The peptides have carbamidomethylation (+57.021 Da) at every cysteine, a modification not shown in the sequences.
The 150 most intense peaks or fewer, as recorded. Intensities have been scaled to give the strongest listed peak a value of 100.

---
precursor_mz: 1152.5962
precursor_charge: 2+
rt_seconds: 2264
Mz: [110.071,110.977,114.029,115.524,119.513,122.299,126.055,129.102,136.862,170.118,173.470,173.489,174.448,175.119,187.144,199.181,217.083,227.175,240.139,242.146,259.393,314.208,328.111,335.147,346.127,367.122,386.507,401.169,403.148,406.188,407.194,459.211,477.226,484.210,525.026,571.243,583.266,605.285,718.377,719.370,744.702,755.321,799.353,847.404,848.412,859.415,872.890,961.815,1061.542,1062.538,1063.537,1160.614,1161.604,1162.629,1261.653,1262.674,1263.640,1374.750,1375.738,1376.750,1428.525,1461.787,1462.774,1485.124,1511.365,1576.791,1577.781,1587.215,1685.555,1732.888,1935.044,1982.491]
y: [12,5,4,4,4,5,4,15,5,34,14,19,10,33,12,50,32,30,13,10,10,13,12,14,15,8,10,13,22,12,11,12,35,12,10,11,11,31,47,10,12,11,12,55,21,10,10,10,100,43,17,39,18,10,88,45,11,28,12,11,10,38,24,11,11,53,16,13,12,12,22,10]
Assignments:
mz,ion
175.12,y1+
335.15,y2+
406.19,y3+
477.23,y4+
605.29,y5+
718.38,y6+
847.40,y7+
1061.54,y8+
1160.61,y9+
1261.65,y10+
1374.75,y11+
1461.79,y12+
1576.79,y13+
1732.89,y15+
227.18,b2+
314.21,b3+
459.21,y4-H2O+
199.18,a2+
217.08,SE internal
346.13,SEE internal
401.17,EGVD internal
403.15,SEEG internal
848.41,y7+ isotope
1062.54,y8+ isotope
1063.54,y8+ 2nd isotope
1577.78,y13+ isotope
Possible peptides:
1. LISEEGVDSLTVK[hydroxyisobutyryl]ELQAACR, 90%
Molecular formula: C97H166N26O36S
Calculated mass: 2303.1679 Da
Explained intensity: 61%
Cleavages seen: 16 of 19
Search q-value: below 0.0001
From protein: Mitochondrial proton/calcium exchanger protein (Letm1, Q9Z2I0)
Residues: 360-379

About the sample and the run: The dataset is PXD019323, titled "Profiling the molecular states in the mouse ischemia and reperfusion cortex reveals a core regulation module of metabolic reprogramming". The sample originates from Mus musculus. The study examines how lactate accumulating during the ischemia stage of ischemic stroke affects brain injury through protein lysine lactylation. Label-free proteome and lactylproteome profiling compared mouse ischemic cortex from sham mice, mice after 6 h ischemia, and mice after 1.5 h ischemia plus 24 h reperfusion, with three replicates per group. Digestion of the proteins employed trypsin. Fragment spectra were generated by HCD and measured on Q Exactive Plus.